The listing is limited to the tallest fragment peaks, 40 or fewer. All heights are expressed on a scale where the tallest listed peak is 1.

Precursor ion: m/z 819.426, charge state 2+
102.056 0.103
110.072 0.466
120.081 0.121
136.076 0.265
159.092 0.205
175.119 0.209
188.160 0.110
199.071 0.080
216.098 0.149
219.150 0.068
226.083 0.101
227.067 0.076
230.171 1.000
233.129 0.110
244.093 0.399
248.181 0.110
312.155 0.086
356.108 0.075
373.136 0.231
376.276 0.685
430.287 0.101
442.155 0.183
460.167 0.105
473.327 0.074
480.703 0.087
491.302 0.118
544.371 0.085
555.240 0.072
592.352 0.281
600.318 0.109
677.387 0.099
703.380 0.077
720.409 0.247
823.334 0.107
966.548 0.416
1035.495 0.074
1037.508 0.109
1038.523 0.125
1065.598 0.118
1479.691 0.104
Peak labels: 376.276 (y1+ +K(+229.16)), 491.302 (y2+ +D), 592.352 (y3+ +T), 720.409 (y4+ +Q), 966.548 (y6+ +FV), 244.093 (b2+ +NE), 373.136 (b3+ +E), 460.167 (b4+ +S), 703.380 (y4-NH3+), 226.083 (b2-H2O+), 227.067 (b2-NH3+), 356.108 (b3-NH3+), 442.155 (b4-H2O+), 555.240 (b5-H2O+), 216.098 (a2+), 102.056 (E immonium), 120.081 (F immonium), 230.171 (cleaved tag)
Best match: NEESLVFVQTDK(+229.16) - 0.90
PTMs: a TMT 6/10/11-plex tag on K12
Formula: C69[13C]4H117N16[15N]O25
Calculated mass: 1636.8511 Da
Share of listed intensity explained: 60%

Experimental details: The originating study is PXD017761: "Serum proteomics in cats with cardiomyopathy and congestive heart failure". The origin of the sample is Felis catus. Protease used: trypsin. Recorded on Q Exactive.